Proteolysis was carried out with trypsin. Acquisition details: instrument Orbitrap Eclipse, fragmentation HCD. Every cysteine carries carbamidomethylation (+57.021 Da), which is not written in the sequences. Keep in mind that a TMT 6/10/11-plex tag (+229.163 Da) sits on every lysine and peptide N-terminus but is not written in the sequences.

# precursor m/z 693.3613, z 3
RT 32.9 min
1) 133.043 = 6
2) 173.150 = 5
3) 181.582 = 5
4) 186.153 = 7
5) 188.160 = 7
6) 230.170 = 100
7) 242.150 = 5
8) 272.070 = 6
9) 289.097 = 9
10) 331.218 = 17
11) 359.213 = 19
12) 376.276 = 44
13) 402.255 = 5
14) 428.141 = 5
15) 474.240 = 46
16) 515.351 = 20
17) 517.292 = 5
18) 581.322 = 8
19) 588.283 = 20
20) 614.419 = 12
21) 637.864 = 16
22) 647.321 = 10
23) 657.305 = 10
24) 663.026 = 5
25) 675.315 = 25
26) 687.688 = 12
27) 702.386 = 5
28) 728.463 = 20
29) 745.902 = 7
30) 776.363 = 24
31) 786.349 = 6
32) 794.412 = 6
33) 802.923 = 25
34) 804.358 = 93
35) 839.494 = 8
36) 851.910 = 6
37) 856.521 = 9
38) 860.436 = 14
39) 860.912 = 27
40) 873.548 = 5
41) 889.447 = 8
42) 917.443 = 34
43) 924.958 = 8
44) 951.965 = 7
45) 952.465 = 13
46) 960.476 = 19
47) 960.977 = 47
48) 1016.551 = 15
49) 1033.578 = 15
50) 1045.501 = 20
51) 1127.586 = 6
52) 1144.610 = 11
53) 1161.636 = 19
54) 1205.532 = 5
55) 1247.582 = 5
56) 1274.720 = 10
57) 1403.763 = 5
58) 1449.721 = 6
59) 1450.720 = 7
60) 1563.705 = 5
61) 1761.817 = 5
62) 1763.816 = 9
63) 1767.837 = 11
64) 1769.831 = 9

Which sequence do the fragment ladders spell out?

Converting the precursor at m/z 693.3613 (3+) to neutral mass gives 2077.062 Da.

y ions, from the C-terminus, starting at water plus a proton (19.018):
y1 376.276: +357.258 = K(+229.16)
y ion 873.548: +497.272 = residues left unassigned
y ion 1033.578: +160.030 = C(+57.02)
y ion 1161.636: +128.058 = Q
y ion 1274.720: +113.084 = L/I
y ion 1403.763: +129.043 = E
What remains between the final y ion and the whole peptide (MH+)? 674.31 = residues left unassigned

b series | from N-terminus | start H+ (1.007):
b1 359.213: +358.206 = E with the terminal +229.16
b2 474.240: +115.027 = D
b3 588.283: +114.043 = N
b4 675.315: +87.032 = S
b5 804.358: +129.043 = E
b6 917.443: +113.085 = L/I
b7 1045.501: +128.058 = Q
b8 1205.532: +160.031 = C(+57.02)

So far the sequence reads EDNSELQC[497.272]K, with masses in place of the unread parts. Each L may be isoleucine.

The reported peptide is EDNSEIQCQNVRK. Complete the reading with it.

Gap 497.272 -> QNVR (497.271)
The whole peptide comes to 2077.063 Da, against 2077.062 measured.

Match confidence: 99%
Annotated peaks:
- whole tag, 230.170
- b5+, 804.358
- b2+, 474.240
- y1+, 376.276
- b6+, 917.443
- b4+, 675.315
- y11++, 802.923
- a5+, 776.363
- b7+, 1045.501
- b3+, 588.283
- y2-NH3+, 515.351
- y4-NH3+, 728.463
- y7+, 1161.636
- b1+, 359.213
- a1+, 331.218
- y8++, 637.864
- y6+, 1033.578
- y6-NH3+, 1016.551
- y12++, 860.436
- parent-NH3+++, 687.688
- y3-NH3+, 614.419
- y7-NH3+, 1144.610
- a4+, 647.321
- y8+, 1274.720
- b4-H2O+, 657.305
- int(QC), 289.097
- y5-NH3+, 856.521
- a6+, 889.447
- y7++, 581.322
- y10++, 745.902
- b12++, 851.910
- y11-NH3++, 794.412
- imm(C(cam)), 133.043
- b5-H2O+, 786.349
- y9+, 1403.763
- y5+, 873.548
- y6++, 517.292
- y9++, 702.386
- b8+, 1205.532
- int(IQ), 242.150